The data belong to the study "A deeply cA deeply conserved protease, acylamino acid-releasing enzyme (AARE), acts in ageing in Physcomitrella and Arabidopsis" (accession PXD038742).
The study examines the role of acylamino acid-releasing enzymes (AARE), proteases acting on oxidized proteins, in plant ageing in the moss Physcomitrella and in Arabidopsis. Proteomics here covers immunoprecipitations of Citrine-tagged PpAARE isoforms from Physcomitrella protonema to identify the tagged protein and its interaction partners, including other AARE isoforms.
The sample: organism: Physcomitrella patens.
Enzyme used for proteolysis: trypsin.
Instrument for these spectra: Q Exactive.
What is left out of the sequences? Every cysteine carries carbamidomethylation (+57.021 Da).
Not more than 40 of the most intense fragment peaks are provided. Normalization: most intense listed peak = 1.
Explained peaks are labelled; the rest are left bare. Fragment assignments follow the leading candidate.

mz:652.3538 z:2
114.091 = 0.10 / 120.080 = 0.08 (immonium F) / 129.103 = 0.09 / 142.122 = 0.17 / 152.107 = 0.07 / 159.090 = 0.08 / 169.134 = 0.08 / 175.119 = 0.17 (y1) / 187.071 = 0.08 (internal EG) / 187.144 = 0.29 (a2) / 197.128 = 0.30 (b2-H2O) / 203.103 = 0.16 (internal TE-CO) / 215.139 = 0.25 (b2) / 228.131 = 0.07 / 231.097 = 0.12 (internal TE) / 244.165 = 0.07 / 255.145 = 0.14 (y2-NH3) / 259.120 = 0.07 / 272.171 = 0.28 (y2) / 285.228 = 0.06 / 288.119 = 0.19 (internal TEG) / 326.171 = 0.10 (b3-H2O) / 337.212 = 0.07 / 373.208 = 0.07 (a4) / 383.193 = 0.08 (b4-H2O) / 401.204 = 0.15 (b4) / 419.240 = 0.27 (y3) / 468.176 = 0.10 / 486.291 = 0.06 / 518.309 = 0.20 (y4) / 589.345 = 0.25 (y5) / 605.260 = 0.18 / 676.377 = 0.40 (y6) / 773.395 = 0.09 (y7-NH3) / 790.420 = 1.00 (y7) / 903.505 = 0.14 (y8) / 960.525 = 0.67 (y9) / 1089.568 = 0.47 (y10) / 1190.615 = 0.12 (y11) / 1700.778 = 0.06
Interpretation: LTEGINSAVFPR
Certainty: high
Elemental formula: C58H94N16O18
Theoretical neutral mass: 1302.6932 Da
Mass error: -0.1 ppm
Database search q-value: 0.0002
Protein: Prolyl endopeptidase (LOC112289886, A0A2K1JRJ6)
Neutral mass: 1302.693 Da